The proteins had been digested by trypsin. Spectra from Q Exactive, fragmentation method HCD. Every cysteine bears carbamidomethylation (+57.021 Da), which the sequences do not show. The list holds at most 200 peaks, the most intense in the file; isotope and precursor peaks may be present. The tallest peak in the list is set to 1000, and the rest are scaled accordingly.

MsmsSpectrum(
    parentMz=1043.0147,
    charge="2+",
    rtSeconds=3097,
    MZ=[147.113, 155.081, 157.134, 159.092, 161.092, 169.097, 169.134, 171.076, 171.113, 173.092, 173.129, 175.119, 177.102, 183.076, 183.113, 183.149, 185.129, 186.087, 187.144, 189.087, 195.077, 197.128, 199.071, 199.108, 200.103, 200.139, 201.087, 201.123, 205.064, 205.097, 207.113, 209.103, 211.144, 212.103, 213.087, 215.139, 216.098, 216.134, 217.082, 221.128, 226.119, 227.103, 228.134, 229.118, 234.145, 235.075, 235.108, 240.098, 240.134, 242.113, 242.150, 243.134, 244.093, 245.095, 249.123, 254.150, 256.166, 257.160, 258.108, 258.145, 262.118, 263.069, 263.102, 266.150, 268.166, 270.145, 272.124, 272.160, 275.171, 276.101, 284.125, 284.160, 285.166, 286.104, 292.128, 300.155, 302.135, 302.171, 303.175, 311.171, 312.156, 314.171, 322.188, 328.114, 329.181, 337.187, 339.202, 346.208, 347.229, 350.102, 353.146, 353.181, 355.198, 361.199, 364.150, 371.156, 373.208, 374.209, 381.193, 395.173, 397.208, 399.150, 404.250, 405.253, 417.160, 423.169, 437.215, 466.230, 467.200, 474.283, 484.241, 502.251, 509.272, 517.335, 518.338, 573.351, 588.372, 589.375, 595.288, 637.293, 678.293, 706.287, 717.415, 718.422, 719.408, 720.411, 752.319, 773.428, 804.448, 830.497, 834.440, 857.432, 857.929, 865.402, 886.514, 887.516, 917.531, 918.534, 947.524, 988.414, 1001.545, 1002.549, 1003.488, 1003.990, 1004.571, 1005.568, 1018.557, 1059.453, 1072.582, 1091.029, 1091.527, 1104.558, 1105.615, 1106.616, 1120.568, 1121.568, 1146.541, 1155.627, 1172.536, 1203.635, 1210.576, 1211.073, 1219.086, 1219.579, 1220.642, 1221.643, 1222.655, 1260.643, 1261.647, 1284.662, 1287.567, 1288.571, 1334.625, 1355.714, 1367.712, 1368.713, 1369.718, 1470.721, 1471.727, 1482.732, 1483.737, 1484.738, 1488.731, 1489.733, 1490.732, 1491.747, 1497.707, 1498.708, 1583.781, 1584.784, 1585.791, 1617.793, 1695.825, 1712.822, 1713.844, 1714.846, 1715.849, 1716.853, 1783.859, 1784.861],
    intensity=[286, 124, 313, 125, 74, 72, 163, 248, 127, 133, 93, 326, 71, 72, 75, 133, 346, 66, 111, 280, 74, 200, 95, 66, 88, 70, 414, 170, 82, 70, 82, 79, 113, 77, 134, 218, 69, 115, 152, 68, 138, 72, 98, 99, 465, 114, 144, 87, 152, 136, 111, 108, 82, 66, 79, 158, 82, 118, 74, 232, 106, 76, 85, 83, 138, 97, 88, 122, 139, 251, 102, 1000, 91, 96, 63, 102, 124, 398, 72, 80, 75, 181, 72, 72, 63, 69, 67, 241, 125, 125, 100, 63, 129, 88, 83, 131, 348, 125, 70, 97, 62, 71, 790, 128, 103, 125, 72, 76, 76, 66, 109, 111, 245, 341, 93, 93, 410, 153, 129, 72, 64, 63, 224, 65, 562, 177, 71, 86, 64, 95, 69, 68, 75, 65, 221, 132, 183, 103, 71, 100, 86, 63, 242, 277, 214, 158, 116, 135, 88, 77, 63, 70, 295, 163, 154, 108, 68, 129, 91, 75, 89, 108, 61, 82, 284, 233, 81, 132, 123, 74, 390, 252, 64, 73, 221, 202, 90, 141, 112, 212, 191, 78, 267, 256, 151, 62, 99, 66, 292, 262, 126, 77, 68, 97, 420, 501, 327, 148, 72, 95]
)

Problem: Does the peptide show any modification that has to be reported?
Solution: No, there is none to report.

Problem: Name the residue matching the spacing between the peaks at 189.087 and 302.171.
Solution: A difference of 113.084 is observed; it matches leucine or isoleucine (L/I), residue mass 113.084.

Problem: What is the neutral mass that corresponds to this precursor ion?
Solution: 2084.015 Da, calculated as (m/z − 1.00728) × 2.

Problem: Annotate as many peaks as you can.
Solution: 147.11 -> y1 +K; 234.15 -> y2 +S; 347.23 -> y3 +L; 404.25 -> y4 +G; 517.34 -> y5 +L; 588.37 -> y6 +A; 717.42 -> y7 +E; 830.50 -> y8 +L; 917.53 -> y9 +S; 1004.57 -> y10 +S; 1105.62 -> y11 +T; 1220.64 -> y12 +D; 1367.71 -> y13 +F; 1482.73 -> y14 +D; 1583.78 -> y15 +T; 1712.82 -> y16 +E; 1783.86 -> y17 +A; 189.09 -> b2 +ST; 302.17 -> b3 +I; 373.21 -> b4 +A; 502.25 -> b5 +E; 865.40 -> b8 +TDF; 216.13 -> y2-H2O; 171.08 -> b2-H2O; 284.16 -> b3-H2O; 355.20 -> b4-H2O; 484.24 -> b5-H2O; 161.09 -> a2; 240.13 -> int GLS-H2O; 242.15 -> int ALG; 258.15 -> int GLS; 284.13 -> int AET-H2O; 302.14 -> int AET; 314.17 -> int IAE; 364.15 -> int TDF; 417.16 -> int AETD; 285.17 -> b3-H2O 13C; 303.18 -> b3 13C; 374.21 -> b4 13C; 405.25 -> y4 13C; 518.34 -> y5 13C; 589.38 -> y6 13C; 718.42 -> y7 13C; 918.53 -> y9 13C; 1005.57 -> y10 13C; 1106.62 -> y11 13C; 1221.64 -> y12 13C; 1222.66 -> y12 13C2; 1368.71 -> y13 13C; 1369.72 -> y13 13C2; 1483.74 -> y14 13C; 1484.74 -> y14 13C2; 1584.78 -> y15 13C; 1585.79 -> y15 13C2; 1784.86 -> y17 13C

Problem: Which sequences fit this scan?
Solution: STIAETDFDTSSLEALGLSK 99%

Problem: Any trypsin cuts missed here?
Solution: Missed sites: 0.

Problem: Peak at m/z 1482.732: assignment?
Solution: That's y14 at m/z 1482.732, in other words the last 14 residues (DFDTSSLEALGLSK), charge 1+.

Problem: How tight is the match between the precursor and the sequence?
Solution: The expected m/z is 1043.0153, making the error -0.6 ppm.

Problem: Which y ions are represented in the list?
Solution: y1, y2, y3, y4, y5, y6, y7, y8, y9, y10, y11, y12, y13, y14, y15, y16 and y17.